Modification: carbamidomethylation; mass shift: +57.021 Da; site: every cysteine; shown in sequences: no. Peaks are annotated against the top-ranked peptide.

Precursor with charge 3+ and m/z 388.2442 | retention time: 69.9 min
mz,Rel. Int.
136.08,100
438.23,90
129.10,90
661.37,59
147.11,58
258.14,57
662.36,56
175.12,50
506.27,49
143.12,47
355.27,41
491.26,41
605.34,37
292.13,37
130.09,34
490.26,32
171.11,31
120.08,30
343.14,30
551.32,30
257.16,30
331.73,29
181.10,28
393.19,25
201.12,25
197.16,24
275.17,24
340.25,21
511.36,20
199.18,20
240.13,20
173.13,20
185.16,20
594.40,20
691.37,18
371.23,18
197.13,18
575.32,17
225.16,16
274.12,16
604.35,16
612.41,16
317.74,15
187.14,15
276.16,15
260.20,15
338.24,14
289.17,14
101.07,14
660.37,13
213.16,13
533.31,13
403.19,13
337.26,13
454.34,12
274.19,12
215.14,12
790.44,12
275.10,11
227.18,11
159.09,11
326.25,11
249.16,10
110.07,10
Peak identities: y(1) (147.11) | y(3) (438.23) | y(4) (551.32) | b(3) (355.27) | b(4) (454.34) | b(5) (511.36) | b(6) (612.41) | y(1)-H2O (129.10) | y(1)-NH3 (130.09) | y(2)-H2O (257.16) | y(2)-NH3 (258.14) | y(4)-H2O (533.31) | y(6)-H2O (691.37) | y(7)-H2O (790.44) | b(2)-NH3 (225.16) | b(3)-H2O (337.26) | b(3)-NH3 (338.24) | b(6)-H2O (594.40) | int(LVGT) (371.23) | immonium Q (101.07) | immonium Y (136.08)
Top hit: KLLVGTLYQK
Chance of being right: 0.99
Precursor mass error: -1.2 ppm
Bond coverage: 6 of 9
From protein: Serum paraoxonase/arylesterase 2 (Pon2, Q62086)
Position in protein: 339-348
Taxon: Mus musculus
Order not fixed by the main ion series: K1-L3, Y8-Q9

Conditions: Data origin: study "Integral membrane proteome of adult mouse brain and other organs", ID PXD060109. This sample is of Mus musculus origin. The sample: genotype: wild type; material: bladder; extract: integral membrane fraction (carbonate-extracted); time: adult. The proteins underwent trypsin digestion.